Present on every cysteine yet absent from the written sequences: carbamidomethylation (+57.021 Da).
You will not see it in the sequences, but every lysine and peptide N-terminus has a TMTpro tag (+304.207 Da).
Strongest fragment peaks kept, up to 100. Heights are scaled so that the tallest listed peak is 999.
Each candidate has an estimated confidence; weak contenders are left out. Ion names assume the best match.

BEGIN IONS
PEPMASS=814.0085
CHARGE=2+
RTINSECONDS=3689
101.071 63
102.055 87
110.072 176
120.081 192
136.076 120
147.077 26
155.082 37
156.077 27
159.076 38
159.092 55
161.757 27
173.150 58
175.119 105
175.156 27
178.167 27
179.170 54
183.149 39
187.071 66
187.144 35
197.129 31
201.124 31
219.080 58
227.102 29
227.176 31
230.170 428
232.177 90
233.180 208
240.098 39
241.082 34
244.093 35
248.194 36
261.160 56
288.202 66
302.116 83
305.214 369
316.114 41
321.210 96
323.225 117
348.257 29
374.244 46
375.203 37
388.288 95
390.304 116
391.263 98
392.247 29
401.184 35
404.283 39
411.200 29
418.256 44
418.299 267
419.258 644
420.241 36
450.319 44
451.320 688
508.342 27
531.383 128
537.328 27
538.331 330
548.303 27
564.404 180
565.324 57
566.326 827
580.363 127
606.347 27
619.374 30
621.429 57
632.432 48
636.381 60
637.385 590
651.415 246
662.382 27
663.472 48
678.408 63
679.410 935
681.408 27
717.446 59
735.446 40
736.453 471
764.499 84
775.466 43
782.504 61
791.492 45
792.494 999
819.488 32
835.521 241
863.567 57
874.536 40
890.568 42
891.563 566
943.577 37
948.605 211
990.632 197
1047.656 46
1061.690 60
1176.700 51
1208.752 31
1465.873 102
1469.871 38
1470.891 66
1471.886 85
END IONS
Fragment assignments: 451.32 = y1, 580.36 = y2, 637.39 = y3, 736.45 = y4, 835.52 = y5, 948.61 = y6, 1061.69 = y7, 1208.75 = y8, 419.26 = b1, 566.33 = b2, 679.41 = b3, 792.49 = b4, 891.56 = b5, 990.63 = b6, 1047.66 = b7, 1176.70 = b8, 619.37 = y3-H2O, 662.38 = b3-NH3, 775.47 = b4-NH3, 874.54 = b5-NH3, 391.26 = a1, 538.33 = a2, 651.42 = a3, 764.50 = a4, 863.57 = a5, 159.08 = int GE-CO, 187.07 = int GE, 227.18 = int IL, 261.16 = int FI, 374.24 = int FIL, 102.06 = immonium E, 120.08 = immonium F, 305.21 = cleaved tag
Proposed sequence: NFILVVGEK
Match confidence: 99%
Also possible: none in contention
Mods: only the fixed ones | Formula: C64[13C]14H129N13[15N]4O19 | Theoretical neutral mass: 1626.0002 Da | Mass error: +1.4 ppm | Bonds covered: 8 of 8 | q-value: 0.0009 | Peptide ends: one end was not made by the enzyme

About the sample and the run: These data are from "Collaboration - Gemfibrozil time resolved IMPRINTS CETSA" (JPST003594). Sample source (organism): Homo sapiens. Recorded for this sample: strain: PC3; fraction: 18. Proteins were digested with trypsin. MS2 spectra: HCD, acquired on Q Exactive.